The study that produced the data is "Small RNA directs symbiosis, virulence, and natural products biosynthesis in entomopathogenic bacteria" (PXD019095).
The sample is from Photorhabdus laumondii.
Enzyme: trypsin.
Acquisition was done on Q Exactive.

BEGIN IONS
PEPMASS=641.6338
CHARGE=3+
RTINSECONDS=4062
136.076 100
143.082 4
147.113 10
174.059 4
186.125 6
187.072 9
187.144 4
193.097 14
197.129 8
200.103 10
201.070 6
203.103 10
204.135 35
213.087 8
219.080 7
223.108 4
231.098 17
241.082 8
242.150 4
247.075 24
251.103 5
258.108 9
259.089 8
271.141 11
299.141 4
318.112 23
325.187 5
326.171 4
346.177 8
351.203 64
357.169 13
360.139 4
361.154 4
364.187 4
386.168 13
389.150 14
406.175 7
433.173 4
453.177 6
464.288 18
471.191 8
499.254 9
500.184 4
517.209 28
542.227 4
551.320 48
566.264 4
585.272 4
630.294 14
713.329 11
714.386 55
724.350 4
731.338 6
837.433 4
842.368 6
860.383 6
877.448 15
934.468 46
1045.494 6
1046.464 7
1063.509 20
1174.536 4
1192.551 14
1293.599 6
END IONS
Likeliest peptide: MDAAQLTEEGYYSIFGK
Confidence in the match: 99%
Modified residues: none; Molecular formula: C86H127N19O29S; Mass error: +1.4 ppm; Bonds covered: 15 of 16; From protein: Aconitate hydratase B (acnB, A0A6L9JHQ3); Protein positions: 743-759; Species: Photorhabdus laumondii; Measured neutral mass: 1921.880 Da
Fragment matches: 136.076 immonium Y; 143.082 int AA; 147.113 y1; 186.125 y2-H2O; 187.072 int DA; 200.103 int AQ; 203.103 int TE-CO; 204.135 y2; 213.087 int TE-H2O; 219.080 a2; 223.108 int YS-CO; 231.098 int TE; 241.082 int EE-H2O; 242.150 int QL; 247.075 b2; 251.103 int YS; 258.108 int DAA; 259.089 int EE; 271.141 int AAQ; 318.112 b3; 346.177 int YSI-H2O; 351.203 y3; 360.139 int TEE; 361.154 a4; 364.187 int YSI; 386.168 int DAAQ; 389.150 b4; 464.288 y4; 471.191 int GYYS; 500.184 b5-NH3; 517.209 b5; 551.320 y5; 630.294 b6; 713.329 b7-H2O; 714.386 y6; 731.338 b7; 842.368 b8-H2O; 860.383 b8; 877.448 y7; 934.468 y8; 1045.494 y9-H2O; 1063.509 y9; 1174.536 y10-H2O; 1192.551 y10; 1293.599 y11